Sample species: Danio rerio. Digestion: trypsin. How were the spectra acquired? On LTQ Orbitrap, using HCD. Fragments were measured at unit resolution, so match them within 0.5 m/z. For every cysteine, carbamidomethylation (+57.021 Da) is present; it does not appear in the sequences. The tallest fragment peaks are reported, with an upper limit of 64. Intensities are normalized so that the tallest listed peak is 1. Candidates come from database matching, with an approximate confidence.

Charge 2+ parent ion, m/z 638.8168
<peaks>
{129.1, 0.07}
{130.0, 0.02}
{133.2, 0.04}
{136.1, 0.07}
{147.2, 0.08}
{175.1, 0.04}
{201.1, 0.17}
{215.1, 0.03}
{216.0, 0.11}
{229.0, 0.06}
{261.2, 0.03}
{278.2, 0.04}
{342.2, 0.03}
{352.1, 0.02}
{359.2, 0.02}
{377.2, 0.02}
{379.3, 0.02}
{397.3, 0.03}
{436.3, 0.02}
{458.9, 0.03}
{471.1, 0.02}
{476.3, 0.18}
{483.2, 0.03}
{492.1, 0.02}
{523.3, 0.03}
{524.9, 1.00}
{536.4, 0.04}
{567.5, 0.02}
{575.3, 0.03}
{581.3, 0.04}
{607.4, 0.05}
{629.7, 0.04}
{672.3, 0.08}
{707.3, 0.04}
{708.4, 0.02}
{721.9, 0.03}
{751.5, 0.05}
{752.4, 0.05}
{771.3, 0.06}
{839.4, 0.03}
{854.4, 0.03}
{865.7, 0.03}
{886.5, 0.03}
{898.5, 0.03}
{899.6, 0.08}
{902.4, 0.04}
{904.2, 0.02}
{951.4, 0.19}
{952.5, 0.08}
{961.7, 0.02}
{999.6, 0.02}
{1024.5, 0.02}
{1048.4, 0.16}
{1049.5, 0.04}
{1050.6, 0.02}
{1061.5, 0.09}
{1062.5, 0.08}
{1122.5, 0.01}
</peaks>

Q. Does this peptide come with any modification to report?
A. Nope.

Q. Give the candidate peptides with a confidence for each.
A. DIPPFSQDVMK
Posterior probability: 99%

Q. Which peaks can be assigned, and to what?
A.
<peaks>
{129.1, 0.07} [y1-H2O]
{130.0, 0.02} [?]
{133.2, 0.04} [?]
{136.1, 0.07} [?]
{147.2, 0.08} [y1]
{175.1, 0.04} [?]
{201.1, 0.17} [a2]
{215.1, 0.03} [?]
{216.0, 0.11} [?]
{229.0, 0.06} [b2]
{261.2, 0.03} [?]
{278.2, 0.04} [y2]
{342.2, 0.03} [?]
{352.1, 0.02} [?]
{359.2, 0.02} [y3-H2O]
{377.2, 0.02} [y3]
{379.3, 0.02} [?]
{397.3, 0.03} [?]
{436.3, 0.02} [?]
{458.9, 0.03} [?]
{471.1, 0.02} [?]
{476.3, 0.18} [y8 2+]
{483.2, 0.03} [?]
{492.1, 0.02} [y4]
{523.3, 0.03} [?]
{524.9, 1.00} [y9 2+]
{536.4, 0.04} [?]
{567.5, 0.02} [?]
{575.3, 0.03} [?]
{581.3, 0.04} [y10 2+]
{607.4, 0.05} [?]
{629.7, 0.04} [?]
{672.3, 0.08} [?]
{707.3, 0.04} [y6]
{708.4, 0.02} [y6 13C]
{721.9, 0.03} [?]
{751.5, 0.05} [?]
{752.4, 0.05} [?]
{771.3, 0.06} [?]
{839.4, 0.03} [?]
{854.4, 0.03} [y7]
{865.7, 0.03} [?]
{886.5, 0.03} [?]
{898.5, 0.03} [?]
{899.6, 0.08} [?]
{902.4, 0.04} [?]
{904.2, 0.02} [?]
{951.4, 0.19} [y8]
{952.5, 0.08} [y8 13C]
{961.7, 0.02} [?]
{999.6, 0.02} [b9]
{1024.5, 0.02} [?]
{1048.4, 0.16} [y9]
{1049.5, 0.04} [y9 13C]
{1050.6, 0.02} [?]
{1061.5, 0.09} [?]
{1062.5, 0.08} [?]
{1122.5, 0.01} [?]
</peaks>

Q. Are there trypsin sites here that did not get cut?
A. There are none.

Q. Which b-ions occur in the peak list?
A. b2 and b9.